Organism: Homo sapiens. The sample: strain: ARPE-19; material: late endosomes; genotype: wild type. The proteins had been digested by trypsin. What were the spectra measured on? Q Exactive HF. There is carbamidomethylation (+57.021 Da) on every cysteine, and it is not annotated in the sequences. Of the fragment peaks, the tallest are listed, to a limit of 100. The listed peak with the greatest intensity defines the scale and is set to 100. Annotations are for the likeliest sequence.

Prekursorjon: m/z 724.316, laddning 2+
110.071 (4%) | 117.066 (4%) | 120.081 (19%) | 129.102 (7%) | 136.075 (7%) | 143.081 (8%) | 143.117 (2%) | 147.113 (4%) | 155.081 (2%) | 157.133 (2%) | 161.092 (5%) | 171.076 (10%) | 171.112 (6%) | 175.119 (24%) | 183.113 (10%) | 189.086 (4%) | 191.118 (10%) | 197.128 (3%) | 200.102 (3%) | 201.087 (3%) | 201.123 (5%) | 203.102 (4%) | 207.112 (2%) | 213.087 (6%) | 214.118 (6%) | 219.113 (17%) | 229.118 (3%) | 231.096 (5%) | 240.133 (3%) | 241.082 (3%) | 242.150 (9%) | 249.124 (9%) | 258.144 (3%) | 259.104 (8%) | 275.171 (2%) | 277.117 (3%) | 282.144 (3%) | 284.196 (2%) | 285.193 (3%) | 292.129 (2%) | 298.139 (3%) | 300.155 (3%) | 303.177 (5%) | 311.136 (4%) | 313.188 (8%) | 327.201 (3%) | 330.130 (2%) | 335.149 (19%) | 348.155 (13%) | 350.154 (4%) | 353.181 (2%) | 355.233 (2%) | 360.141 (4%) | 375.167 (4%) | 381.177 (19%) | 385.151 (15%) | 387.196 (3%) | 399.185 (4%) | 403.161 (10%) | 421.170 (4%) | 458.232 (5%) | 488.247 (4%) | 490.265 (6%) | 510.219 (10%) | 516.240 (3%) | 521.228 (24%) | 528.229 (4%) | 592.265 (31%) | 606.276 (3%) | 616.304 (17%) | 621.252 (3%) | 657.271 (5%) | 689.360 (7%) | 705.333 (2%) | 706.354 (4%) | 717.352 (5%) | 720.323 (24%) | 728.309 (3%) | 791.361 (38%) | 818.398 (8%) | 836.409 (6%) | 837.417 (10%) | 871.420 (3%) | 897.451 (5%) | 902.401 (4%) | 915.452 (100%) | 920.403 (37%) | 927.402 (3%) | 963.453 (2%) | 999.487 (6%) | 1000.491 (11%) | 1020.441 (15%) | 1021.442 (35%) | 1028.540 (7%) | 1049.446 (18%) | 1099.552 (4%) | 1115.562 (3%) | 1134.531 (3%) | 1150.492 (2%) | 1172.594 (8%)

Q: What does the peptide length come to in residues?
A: Residues: 12.

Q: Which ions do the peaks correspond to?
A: 175.119 is y(1), 335.149 is y(2), 521.228 is y(3), 592.265 is y(4), 720.323 is y(5), 791.361 is y(6), 920.403 is y(7), 1049.446 is y(8), 1150.492 is y(9), 298.139 is b(3), 399.185 is b(4), 528.229 is b(5), 657.271 is b(6), 728.309 is b(7), 927.402 is b(9), 381.177 is b(4)-H2O, 510.219 is b(5)-H2O, 183.113 is a(2), 330.130 is int(EEA), 360.141 is int(TEE)

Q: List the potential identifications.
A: [-17.0265]-QVSTEEAQAWCR
Match confidence: 0.99
Alternative assignments: n/a
Probable co-eluting peptide: EFGSLPTTPSEQR, charge 2, m/z 724.85; its peaks: 277.117 is b(2), 303.177 is y(2), 421.170 is b(4), 616.304 is y(5), 717.352 is y(6), 818.398 is y(7), 915.452 is y(8), 1028.540 is y(9), 1115.562 is y(10), 1172.594 is y(11)